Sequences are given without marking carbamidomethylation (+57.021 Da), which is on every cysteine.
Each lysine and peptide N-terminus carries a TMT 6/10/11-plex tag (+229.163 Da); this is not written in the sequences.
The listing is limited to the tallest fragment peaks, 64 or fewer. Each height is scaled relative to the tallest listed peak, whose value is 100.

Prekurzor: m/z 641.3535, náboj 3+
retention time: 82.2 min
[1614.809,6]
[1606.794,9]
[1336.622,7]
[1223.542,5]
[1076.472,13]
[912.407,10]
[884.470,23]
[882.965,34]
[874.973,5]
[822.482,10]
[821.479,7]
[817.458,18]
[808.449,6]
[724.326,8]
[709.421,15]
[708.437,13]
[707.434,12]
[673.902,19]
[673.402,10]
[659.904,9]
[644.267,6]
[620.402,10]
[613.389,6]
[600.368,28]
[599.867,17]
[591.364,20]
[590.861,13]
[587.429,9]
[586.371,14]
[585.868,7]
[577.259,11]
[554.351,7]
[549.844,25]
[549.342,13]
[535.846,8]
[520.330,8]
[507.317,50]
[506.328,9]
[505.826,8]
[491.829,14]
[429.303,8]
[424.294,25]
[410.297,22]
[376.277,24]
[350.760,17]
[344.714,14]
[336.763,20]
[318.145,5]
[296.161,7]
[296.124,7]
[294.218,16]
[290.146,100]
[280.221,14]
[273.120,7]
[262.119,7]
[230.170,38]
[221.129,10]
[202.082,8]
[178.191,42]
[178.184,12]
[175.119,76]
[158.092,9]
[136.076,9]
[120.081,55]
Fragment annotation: 120.081 -> Imm-F, 136.076 -> Imm-Y, 158.092 -> y1-NH3+, 175.119 -> y1+, 230.170 -> intact tag, 273.120 -> y2-NH3+, 290.146 -> y2+, 294.218 -> b1++, 350.760 -> b2++, 424.294 -> b3++, 505.826 -> b4++, 506.328 -> b4++ M+1, 549.342 -> b5++, 577.259 -> y5+, 587.429 -> b1+, 590.861 -> b6-H2O++, 599.867 -> b6++, 673.402 -> b7++, 724.326 -> y6+, 808.449 -> b10-NH3++, 912.407 -> y8+
Sequence: KLFYSTFATDDR - confident
Mass error: +1.9 ppm; Share of listed intensity explained: 43%; Backbone bonds with an ion: 9 of 11; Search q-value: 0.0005; Organism: Homo sapiens; Measured neutral mass: 1921.039 Da; Order taken from the database: A8-D10

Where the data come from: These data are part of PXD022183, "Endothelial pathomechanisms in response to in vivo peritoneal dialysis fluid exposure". Sample source (organism): Homo sapiens. Enzyme: trypsin. Tandem mass spectra were obtained on Q Exactive by means of HCD fragmentation.